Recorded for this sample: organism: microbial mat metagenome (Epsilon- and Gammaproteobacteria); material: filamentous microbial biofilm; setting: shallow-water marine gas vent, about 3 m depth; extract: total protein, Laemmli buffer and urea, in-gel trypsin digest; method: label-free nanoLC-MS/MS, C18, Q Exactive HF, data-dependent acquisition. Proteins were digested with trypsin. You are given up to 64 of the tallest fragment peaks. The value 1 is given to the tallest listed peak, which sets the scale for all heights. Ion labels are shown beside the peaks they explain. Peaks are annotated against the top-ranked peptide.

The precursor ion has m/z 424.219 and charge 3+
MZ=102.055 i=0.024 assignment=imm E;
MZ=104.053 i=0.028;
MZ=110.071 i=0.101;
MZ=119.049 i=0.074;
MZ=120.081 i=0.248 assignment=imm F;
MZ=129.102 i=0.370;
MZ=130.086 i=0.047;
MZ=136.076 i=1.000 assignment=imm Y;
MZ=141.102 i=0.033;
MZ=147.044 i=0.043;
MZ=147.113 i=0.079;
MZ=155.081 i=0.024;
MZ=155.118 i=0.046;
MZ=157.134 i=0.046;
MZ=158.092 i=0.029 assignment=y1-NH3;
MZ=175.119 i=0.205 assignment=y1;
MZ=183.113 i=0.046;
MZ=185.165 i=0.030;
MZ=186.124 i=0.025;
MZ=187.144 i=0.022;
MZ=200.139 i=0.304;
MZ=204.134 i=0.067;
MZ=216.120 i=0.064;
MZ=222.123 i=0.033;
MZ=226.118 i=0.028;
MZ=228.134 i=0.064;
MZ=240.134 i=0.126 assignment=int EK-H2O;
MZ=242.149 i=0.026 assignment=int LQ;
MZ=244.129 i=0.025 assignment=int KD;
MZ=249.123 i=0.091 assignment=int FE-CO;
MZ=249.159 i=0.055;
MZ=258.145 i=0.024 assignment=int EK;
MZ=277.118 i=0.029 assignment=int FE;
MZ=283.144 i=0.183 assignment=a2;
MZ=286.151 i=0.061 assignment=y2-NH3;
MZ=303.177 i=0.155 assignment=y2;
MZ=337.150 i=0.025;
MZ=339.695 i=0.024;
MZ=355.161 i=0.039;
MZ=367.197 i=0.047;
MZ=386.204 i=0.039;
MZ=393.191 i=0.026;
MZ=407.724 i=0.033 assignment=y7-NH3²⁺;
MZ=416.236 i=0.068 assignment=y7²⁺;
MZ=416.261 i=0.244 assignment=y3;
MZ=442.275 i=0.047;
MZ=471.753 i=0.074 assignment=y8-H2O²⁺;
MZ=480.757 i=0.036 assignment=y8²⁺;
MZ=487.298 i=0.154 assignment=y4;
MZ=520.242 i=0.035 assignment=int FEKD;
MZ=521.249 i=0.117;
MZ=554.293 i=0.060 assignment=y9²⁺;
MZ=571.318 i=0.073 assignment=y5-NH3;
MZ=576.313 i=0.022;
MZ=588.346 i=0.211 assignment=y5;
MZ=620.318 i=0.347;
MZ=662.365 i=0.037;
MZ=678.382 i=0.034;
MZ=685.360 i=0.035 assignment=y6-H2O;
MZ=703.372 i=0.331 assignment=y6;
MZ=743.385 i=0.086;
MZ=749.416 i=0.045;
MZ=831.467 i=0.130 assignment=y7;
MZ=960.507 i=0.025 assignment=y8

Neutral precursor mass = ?
Multiplying (m/z − 1.00728) by 3 gives a neutral mass of 1269.635 Da.

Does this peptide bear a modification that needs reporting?
No, there is none to report.

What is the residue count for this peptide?
10 residues long.

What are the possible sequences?
1) YFEKDTALQR [very high, 99%]

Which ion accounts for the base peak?
The signal at m/z 136.076 is annotated imm Y: the immonium ion of tyrosine.

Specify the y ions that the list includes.
y1, y2, y3, y4, y5, y6, y7, y8 and y9.